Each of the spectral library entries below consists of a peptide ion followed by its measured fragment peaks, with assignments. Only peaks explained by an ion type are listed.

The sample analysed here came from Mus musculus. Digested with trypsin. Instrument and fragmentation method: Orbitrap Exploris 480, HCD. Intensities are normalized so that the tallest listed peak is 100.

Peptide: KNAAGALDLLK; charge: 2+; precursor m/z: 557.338
129.1024 100 y1-H2O
130.0864 17 y1-NH3
147.1132 39 y1
186.0883 7 int NA
226.1196 9 b2-NH3
243.1440 8 b2
260.1970 13 y2
297.1562 6 b3-NH3
373.2841 12 y3
548.8206 24 p-NH3++
729.4545 25 y7
741.3884 26 b8
800.4907 29 y8
854.4766 26 b9
871.5246 35 y9
950.5348 5 b10-NH3
967.5690 10 b10
985.5704 53 y10
Confidence: 99%

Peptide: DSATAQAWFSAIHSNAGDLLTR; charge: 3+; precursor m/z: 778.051
110.0714 12 imm. H
145.0974 11 int AT-CO
159.0918 16 imm. W
173.0924 23 int AT
175.0714 18 a2
185.0559 39 b2-H2O
200.1029 13 int AQ
203.0663 25 b2
256.0932 58 b3-H2O
274.1035 26 b3
301.1521 11 int TAQ
357.1375 37 b4-H2O
375.1514 31 b4
428.1777 37 b5-H2O
446.1885 13 b5
502.3346 25 y4
542.2805 32 y10++
634.3425 14 y12++
645.2834 18 b7
677.8579 41 y13++
745.4230 12 y7
751.3913 73 y14++
835.9236 13 y15-NH3++
844.4322 96 y15++
859.4644 22 y8
879.9521 100 y16++
934.9718 15 y17-H2O++
935.4696 58 y17-NH3++
943.9793 62 y17++
946.4960 64 y9
979.4976 70 y18++
1030.0255 41 y19++
1083.5569 87 y10
1196.6403 27 y11
1354.7032 25 y13
1501.7789 16 y14
Confidence: 99%